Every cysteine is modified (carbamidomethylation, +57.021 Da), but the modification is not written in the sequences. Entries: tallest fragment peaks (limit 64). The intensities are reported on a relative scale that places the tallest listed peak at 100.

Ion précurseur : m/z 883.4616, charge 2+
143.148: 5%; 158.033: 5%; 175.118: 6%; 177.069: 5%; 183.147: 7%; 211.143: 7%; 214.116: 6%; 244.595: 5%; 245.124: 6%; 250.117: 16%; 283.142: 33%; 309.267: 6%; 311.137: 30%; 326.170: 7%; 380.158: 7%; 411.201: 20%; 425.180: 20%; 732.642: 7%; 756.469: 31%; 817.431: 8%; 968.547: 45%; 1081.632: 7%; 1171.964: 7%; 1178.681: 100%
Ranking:
  YFNYPLPDLIQNLR, 0.99
Modifications: none | Molecular formula: C84H124N20O22 | Calculated monoisotopic mass: 1764.9199 Da | Matched intensity: 74% | Bonds covered: 7 of 13 | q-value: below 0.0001 | Protein: Prolyl 4-hydroxylase alpha subunit domain-containing protein (Fjoh_1574, A5FJL5) | Protein's organism: Flavobacterium johnsoniae | Measured neutral mass: 1764.909 Da | Order not shown by the fragments: Y1-F2, P7-D8, L9-L13
What each peak is: 1178.681 (y10), 968.547 (y8), 283.142 (a2), 756.469 (y6), 311.137 (b2), 425.180 (b3), 1081.632 (y9), 211.143 (PL internal), 183.147 (PL-28 internal), 326.170 (LPD internal), 175.118 (y1)

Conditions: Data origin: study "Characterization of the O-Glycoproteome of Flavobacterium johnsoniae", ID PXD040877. The sample is from Flavobacterium johnsoniae UW101. Digestion of the proteins employed trypsin. Mass spectrometer used: Orbitrap Fusion Lumos.